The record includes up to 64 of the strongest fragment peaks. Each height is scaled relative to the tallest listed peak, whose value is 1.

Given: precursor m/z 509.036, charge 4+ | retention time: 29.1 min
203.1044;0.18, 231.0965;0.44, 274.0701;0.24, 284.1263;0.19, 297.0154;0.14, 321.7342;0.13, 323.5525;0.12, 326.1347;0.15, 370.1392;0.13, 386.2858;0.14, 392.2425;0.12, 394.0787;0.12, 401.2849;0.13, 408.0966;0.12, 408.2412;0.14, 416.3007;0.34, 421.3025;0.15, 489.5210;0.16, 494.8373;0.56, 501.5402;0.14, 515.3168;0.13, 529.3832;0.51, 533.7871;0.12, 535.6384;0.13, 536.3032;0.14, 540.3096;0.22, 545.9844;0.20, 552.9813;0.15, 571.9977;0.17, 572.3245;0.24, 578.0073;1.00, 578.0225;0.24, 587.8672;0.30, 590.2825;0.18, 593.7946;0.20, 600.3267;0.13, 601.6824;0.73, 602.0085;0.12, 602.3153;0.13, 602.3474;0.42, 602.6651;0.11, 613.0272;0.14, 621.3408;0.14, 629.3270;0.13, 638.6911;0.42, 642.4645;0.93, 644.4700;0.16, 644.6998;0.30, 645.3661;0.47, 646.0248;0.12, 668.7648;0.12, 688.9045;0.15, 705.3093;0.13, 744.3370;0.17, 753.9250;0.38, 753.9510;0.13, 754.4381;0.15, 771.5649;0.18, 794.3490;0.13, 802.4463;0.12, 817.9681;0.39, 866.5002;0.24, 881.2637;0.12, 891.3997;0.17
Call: TEAPKMSNADFAKLLLRK
Probability correct: 99%
Modifications: none; Molecular formula: C90H153N25O26S; Monoisotopic mass: 2032.1139 Da; Backbone bonds with an ion: 11 of 17; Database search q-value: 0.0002; Protein: Spliceosome associated factor 3, U4/U6 recycling protein (Sart3, Q9JLI8); Taxon: Mus musculus; Neutral mass: 2032.115 Da
Labelled peaks: [(578.0073, "y(15)+++"), (642.4645, "y(5)"), (601.6824, "y(16)+++"), (494.8373, "y(8)++"), (529.3832, "y(4)"), (231.0965, "b(2)"), (817.9681, "y(14)++"), (753.9250, "y(13)++"), (416.3007, "y(3)"), (587.8672, "y(10)++"), (644.6998, "y(17)+++"), (866.5002, "y(15)++"), (284.1263, "b(3)-H2O"), (203.1044, "a(2)"), (421.3025, "y(7)++"), (321.7342, "y(5)++"), (392.2425, "y(10)+++")]

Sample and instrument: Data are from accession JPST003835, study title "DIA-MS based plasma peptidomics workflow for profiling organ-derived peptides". The specimen is from Mus musculus. Experimental condition: material: cerebellum; extract: endogenous peptide extract. The peptides were analyzed without enzymatic digestion. The instrument was timsTOF HT.